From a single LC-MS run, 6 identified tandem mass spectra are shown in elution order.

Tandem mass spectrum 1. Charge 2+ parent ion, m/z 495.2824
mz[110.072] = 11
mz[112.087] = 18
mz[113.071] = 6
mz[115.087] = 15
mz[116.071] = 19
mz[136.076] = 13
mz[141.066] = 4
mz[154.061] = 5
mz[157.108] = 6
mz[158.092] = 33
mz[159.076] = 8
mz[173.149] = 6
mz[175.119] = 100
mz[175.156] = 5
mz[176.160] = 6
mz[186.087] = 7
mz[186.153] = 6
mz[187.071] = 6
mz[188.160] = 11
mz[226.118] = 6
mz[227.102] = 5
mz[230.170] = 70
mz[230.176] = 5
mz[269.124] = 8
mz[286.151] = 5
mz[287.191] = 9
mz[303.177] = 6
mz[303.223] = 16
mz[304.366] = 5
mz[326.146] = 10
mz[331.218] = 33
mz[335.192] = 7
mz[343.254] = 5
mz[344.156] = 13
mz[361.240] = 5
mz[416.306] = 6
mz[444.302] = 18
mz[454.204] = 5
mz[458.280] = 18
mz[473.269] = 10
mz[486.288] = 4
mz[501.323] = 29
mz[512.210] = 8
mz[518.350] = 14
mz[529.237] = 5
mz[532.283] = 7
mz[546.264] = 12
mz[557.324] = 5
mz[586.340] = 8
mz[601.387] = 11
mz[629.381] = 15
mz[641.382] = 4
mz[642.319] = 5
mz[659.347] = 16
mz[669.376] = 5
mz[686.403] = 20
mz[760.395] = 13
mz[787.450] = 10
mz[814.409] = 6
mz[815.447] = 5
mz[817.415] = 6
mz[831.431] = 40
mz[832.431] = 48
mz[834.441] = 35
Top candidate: (tmt)-TLGQGER
Est. probability: 0.99
Modifications: a TMT 6/10/11-plex tag on the N-terminus | Intensity explained: 51%
Annotation: [(112.087, "imm R-NH3"), (157.108, "y1-H2O"), (158.092, "y1-NH3"), (175.119, "y1"), (230.170, "intact tag"), (286.151, "y2-H2O"), (303.223, "a1"), (331.218, "b1"), (344.156, "y3-NH3"), (416.306, "a2"), (444.302, "b2"), (501.323, "b3"), (529.237, "y5-NH3"), (546.264, "y5"), (601.387, "a4"), (629.381, "b4"), (642.319, "y6-NH3"), (659.347, "y6"), (669.376, "b5-NH3"), (686.403, "b5"), (787.450, "a6"), (815.447, "b6")]

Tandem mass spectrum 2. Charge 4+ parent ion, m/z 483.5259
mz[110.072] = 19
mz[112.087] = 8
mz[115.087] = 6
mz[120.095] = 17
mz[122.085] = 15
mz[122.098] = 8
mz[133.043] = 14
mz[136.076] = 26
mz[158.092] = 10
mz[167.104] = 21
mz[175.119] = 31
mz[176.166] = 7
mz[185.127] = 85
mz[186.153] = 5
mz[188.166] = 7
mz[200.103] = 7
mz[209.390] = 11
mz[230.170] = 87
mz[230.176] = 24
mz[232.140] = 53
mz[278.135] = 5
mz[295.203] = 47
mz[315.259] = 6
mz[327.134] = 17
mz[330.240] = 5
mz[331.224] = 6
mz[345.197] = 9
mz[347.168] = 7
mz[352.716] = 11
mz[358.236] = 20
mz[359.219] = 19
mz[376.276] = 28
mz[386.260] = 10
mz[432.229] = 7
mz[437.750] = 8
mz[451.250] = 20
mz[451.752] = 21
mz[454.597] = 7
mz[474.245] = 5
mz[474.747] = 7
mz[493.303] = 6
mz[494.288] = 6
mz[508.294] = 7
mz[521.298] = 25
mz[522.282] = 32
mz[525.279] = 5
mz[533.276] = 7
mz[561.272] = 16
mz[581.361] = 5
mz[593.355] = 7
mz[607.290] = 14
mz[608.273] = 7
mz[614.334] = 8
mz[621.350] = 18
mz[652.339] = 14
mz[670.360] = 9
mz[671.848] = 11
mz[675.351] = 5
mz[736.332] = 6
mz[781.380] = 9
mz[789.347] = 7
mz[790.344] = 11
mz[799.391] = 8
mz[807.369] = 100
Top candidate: (tmt)-DSEPK(tmt)PDDGRK(tmt)
Est. probability: 0.90
Modifications: a TMT 6/10/11-plex tag on the N-terminus, a TMT 6/10/11-plex tag on K5 and a TMT 6/10/11-plex tag on K11 | Intensity explained: 23%
Annotation: [(112.087, "imm R-NH3"), (230.170, "intact tag"), (295.203, "y3(2+)"), (345.197, "b1"), (352.716, "y4(2+)"), (376.276, "y1"), (432.229, "b2"), (508.294, "b5(2+)"), (533.276, "a3"), (561.272, "b3"), (614.334, "b7(2+)"), (671.848, "b8(2+)")]

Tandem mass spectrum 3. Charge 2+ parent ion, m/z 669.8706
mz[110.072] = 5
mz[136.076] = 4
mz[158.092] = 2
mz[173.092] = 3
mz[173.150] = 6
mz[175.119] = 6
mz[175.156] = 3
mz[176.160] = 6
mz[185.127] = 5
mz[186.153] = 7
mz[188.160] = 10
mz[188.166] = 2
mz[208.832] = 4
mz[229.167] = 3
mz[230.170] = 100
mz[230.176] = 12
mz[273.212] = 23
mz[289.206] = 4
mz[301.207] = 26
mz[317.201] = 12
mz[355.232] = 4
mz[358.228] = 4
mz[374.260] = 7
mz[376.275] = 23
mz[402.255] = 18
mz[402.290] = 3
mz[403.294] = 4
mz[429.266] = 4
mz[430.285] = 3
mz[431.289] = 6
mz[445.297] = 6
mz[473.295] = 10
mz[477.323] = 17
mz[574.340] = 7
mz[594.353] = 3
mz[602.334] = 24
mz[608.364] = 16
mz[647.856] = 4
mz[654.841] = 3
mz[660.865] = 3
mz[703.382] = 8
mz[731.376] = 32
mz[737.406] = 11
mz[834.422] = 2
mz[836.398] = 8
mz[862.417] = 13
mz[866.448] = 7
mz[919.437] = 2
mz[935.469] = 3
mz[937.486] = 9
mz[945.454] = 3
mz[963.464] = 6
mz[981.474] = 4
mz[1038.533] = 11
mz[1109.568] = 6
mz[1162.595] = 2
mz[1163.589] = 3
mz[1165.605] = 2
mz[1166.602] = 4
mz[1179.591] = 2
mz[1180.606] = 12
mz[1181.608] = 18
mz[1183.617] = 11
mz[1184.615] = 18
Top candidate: (tmt)-ATAEEMTK(tmt)
Est. probability: 0.99
Modifications: a TMT 6/10/11-plex tag on the N-terminus and a TMT 6/10/11-plex tag on K8 | Intensity explained: 63%
Annotation: [(173.092, "internal-TA"), (230.170, "intact tag"), (273.212, "a1"), (301.207, "b1"), (374.260, "a2"), (376.275, "y1"), (402.255, "b2"), (445.297, "a3"), (473.295, "b3"), (477.323, "y2"), (574.340, "a4"), (602.334, "b4"), (608.364, "y3"), (660.865, "precursor-H2O(2+)"), (703.382, "a5"), (731.376, "b5"), (737.406, "y4"), (834.422, "a6"), (862.417, "b6"), (866.448, "y5"), (935.469, "a7"), (937.486, "y6"), (945.454, "b7-H2O"), (963.464, "b7"), (1038.533, "y7")]

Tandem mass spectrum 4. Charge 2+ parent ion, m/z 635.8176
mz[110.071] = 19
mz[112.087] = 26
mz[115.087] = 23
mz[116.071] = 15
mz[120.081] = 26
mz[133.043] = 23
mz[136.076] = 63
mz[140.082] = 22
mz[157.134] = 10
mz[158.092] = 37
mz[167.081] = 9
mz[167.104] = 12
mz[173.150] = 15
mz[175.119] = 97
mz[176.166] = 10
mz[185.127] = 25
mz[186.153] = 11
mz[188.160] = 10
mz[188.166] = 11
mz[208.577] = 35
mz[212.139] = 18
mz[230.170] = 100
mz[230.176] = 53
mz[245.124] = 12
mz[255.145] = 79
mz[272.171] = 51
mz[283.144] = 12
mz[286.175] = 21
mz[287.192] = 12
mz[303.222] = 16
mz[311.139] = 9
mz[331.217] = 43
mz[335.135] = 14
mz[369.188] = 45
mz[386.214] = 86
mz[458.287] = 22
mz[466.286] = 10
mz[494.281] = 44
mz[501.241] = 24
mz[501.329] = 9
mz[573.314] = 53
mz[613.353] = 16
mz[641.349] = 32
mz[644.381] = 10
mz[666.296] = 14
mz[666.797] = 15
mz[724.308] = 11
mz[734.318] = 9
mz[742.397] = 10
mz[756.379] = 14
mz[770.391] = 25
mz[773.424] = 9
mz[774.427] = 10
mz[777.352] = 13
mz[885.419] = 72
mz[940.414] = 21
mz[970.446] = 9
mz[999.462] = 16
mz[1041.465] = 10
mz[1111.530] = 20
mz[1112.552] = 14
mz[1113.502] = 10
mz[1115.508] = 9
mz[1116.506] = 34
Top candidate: (tmt)-TYFEDNPR
Est. probability: 0.99
Modifications: a TMT 6/10/11-plex tag on the N-terminus | Intensity explained: 59%
Annotation: [(112.087, "imm R-NH3"), (120.081, "imm F"), (136.076, "imm Y"), (158.092, "y1-NH3"), (175.119, "y1"), (230.170, "intact tag"), (255.145, "y2-NH3"), (272.171, "y2"), (283.144, "internal-YF-CO"), (303.222, "a1"), (311.139, "internal-YF"), (331.217, "b1"), (369.188, "y3-NH3"), (386.214, "y3"), (466.286, "a2"), (494.281, "b2"), (501.241, "y4"), (613.353, "a3"), (641.349, "b3"), (742.397, "a4"), (770.391, "b4"), (777.352, "y6"), (885.419, "b5"), (940.414, "y7"), (999.462, "b6")]

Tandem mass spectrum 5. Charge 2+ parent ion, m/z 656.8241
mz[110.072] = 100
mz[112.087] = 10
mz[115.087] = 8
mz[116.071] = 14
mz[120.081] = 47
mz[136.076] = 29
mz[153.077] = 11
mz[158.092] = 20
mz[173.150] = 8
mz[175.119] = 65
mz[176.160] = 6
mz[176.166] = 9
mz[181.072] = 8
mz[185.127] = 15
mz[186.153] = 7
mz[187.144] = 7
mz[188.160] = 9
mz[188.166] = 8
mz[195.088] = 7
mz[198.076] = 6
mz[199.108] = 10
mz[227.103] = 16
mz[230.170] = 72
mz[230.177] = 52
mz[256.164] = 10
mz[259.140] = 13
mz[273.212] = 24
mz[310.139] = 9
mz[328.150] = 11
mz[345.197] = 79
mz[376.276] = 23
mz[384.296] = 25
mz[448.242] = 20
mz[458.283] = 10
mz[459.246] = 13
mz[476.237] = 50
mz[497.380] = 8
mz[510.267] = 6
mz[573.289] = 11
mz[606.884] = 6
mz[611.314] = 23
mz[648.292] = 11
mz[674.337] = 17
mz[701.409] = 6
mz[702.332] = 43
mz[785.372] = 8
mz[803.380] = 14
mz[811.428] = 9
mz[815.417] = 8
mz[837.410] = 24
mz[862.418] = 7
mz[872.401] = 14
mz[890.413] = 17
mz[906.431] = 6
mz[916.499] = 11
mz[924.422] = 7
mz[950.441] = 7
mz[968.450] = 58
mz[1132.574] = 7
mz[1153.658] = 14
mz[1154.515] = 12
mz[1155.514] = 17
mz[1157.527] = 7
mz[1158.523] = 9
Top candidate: (tmt)-DMPETSFTR
Est. probability: 0.99
Modifications: a TMT 6/10/11-plex tag on the N-terminus | Intensity explained: 55%
Annotation: [(112.087, "imm R-NH3"), (120.081, "imm F"), (158.092, "y1-NH3"), (175.119, "y1"), (199.108, "internal-PE-CO"), (227.103, "internal-PE"), (230.170, "intact tag"), (259.140, "y2-NH3"), (310.139, "internal-PET-H2O"), (328.150, "internal-PET"), (345.197, "b1"), (448.242, "a2"), (476.237, "b2"), (510.267, "y4"), (573.289, "b3"), (611.314, "y5"), (674.337, "a4"), (702.332, "b4"), (785.372, "b5-H2O"), (803.380, "b5"), (837.410, "y7"), (862.418, "a6"), (872.401, "b6-H2O"), (890.413, "b6"), (950.441, "y8-H2O"), (968.450, "y8")]

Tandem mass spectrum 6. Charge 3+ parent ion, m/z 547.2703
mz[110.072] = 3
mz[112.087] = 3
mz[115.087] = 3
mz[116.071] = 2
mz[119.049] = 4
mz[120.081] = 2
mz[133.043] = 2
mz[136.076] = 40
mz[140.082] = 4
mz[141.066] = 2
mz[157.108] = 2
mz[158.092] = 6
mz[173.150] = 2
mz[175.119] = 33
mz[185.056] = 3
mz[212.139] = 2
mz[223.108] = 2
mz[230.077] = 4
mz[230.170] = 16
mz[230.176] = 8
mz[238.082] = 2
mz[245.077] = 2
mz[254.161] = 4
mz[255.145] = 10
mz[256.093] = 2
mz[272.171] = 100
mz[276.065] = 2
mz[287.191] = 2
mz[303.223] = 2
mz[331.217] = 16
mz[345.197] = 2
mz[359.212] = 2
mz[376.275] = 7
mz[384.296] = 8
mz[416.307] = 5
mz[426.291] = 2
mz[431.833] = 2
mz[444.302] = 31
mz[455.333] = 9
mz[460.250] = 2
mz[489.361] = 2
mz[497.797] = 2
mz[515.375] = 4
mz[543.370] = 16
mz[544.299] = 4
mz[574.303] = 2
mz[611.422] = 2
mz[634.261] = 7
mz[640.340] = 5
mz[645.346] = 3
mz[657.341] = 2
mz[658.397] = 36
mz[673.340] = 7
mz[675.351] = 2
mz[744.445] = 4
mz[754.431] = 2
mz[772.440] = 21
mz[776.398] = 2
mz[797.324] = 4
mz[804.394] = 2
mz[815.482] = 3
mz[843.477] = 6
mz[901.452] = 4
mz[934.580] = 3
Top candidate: (tmt)-TLVDNAYSC(cam)DPR
Est. probability: 0.99
Modifications: a TMT 6/10/11-plex tag on the N-terminus and carbamidomethylation on C9 | Intensity explained: 76%
Annotation: [(112.087, "imm R-NH3"), (133.043, "imm C(cam)"), (136.076, "imm Y"), (157.108, "y1-H2O"), (158.092, "y1-NH3"), (175.119, "y1"), (230.077, "internal-DN"), (230.170, "intact tag"), (254.161, "y2-H2O"), (255.145, "y2-NH3"), (272.171, "y2"), (276.065, "internal-C(cam)D"), (303.223, "a1"), (331.217, "b1"), (416.307, "a2"), (426.291, "b2-H2O"), (444.302, "b2"), (515.375, "a3"), (543.370, "b3"), (634.261, "y5"), (658.397, "b4"), (744.445, "a5"), (754.431, "b5-H2O"), (772.440, "b5"), (797.324, "y6"), (815.482, "a6"), (843.477, "b6")]

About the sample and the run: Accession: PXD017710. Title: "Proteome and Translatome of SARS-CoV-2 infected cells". Source species: Homo sapiens. Methanol/chloroform precipitation, urea lysis, LysC/trypsin digestion, C18 SepPak desalting, TMT labelling, pooling, high-pH reversed-phase fractionation (8 fractions); Q Exactive HF. Experimental condition: run type: fraction series; material: cells; fraction: 2. Protease used: trypsin. Acquisition: HCD on Q Exactive HF.